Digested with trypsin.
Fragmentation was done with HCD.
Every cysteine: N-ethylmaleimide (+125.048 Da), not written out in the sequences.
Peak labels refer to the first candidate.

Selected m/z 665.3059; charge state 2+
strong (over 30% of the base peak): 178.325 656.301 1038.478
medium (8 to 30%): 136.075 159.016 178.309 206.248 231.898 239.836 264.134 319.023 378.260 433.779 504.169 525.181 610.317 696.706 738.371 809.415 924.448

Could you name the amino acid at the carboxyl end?
The residue is lysine (K).

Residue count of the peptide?
11 amino acid residues.

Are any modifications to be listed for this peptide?
The answer is no.

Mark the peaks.
imm. Y at 136.075, a2 at 264.134, b4-NH3 at 504.169, y5 at 610.317, parent-H2O²⁺ at 656.301, y6 at 738.371, y7 at 809.415, y8 at 924.448, y9 at 1038.478

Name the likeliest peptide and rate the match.
QYNDAQSNYVK
Conf.: high

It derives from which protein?
histone acetyltransferase (Rt10032_c04g2047, A0A511KCD1, Rhodotorula toruloides), residues 566 to 576; the same sequence is also encoded elsewhere (other genes: 3).

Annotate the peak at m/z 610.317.
You are looking at y5 at m/z 610.317, which corresponds to the last 5 residues (SNYVK), charge 1+.